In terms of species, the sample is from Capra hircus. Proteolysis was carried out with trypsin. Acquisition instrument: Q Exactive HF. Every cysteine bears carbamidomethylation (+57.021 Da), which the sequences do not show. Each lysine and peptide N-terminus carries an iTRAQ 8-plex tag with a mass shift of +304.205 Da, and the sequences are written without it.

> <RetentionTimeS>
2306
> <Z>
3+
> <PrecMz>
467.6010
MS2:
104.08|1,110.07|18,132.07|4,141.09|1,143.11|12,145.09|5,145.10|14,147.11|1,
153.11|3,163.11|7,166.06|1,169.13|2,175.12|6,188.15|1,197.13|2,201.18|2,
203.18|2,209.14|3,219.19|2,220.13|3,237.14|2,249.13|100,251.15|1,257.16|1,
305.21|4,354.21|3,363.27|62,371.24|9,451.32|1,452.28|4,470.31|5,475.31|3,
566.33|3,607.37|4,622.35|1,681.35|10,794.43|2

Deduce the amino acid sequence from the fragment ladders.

Given a precursor m/z of 467.6010 and a charge of 3+, the neutral mass equals 1399.781 Da.

From the C-terminus, the y series, with water plus one proton (19.018) as its origin:
y1 175.12: +156.10 = R
y3 371.24: +196.12 = a gap consistent with P + V
y4 470.31: +99.07 = V
y5 607.37: +137.06 = H
Interval from the last y ion to the full peptide (MH+): 793.42 = a gap, not read here

b-ion ladder, read starting at the N-terminus, from a single proton (1.007):
b1 452.28: +451.27 = F with the terminal +304.21
b2 566.33: +114.05 = N
b3 681.35: +115.02 = D
b4 794.43: +113.08 = L/I

So far the sequence reads FNDLHV{196.12}R, with masses in place of the unread parts. Each L may be isoleucine.

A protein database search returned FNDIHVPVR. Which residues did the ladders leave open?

PV weighs 196.121, for the gap of 196.12.
Whole peptide: calculated 1399.788 Da, measured 1399.781.

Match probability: 0.99
Fragment ions: Imm-H (110.07) | b3 (681.35) | y3 (371.24) | y1 (175.12) | y4 (470.31) | cleaved tag (305.21) | y5 (607.37) | b1 (452.28) | y3-NH3 (354.21) | b2 (566.33) | b4 (794.43) | y2-NH3 (257.16)